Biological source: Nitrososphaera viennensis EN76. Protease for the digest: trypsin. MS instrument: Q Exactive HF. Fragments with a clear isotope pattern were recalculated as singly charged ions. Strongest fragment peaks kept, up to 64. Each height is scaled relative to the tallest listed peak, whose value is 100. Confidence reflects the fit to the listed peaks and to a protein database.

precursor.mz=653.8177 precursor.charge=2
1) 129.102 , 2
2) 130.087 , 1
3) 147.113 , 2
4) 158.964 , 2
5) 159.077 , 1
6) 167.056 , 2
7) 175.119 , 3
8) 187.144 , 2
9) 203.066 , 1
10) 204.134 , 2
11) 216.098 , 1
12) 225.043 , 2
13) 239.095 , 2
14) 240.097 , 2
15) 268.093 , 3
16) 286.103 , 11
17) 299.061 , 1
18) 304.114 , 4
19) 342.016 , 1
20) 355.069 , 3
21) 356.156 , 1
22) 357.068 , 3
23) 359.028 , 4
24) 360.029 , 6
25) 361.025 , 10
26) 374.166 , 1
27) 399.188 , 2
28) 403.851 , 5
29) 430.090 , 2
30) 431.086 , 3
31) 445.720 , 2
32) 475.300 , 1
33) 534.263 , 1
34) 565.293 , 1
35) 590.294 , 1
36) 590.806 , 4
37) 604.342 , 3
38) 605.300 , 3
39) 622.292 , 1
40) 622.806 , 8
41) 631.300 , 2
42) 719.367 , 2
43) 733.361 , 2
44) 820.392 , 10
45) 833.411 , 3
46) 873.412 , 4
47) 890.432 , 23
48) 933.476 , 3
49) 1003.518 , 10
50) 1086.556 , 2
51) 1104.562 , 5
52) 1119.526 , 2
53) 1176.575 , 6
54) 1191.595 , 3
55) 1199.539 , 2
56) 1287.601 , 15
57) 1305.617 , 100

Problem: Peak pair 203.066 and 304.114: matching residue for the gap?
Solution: The gap is 101.048, which matches threonine (T), residue mass 101.048.

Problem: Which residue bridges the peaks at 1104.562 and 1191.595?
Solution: The residue matching the gap of 87.033 is serine (S), residue mass 87.032.

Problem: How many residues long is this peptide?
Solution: Peptide length = 12 residues.

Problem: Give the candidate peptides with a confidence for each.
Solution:
1. DSTLGNDEATRK (confidence 0.99)

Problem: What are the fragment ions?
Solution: 129.102 (y1-H2O), 130.087 (y1-NH3), 147.113 (y1), 203.066 (b2), 286.103 (b3-H2O), 304.114 (b3), 399.188 (b4-H2O), 445.720 (y8 2+), 475.300 (y4), 604.342 (y5), 719.367 (y6), 833.411 (y7), 873.412 (y8-NH3), 890.432 (y8), 1003.518 (y9), 1086.556 (y10-H2O), 1104.562 (y10), 1191.595 (y11)

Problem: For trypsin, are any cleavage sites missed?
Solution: n = 1; after R11.

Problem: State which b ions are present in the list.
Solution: b2 and b3.

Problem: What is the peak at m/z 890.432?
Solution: The peak at m/z 890.432 is the ion y8, which here means the last 8 residues (GNDEATRK), charge 1+.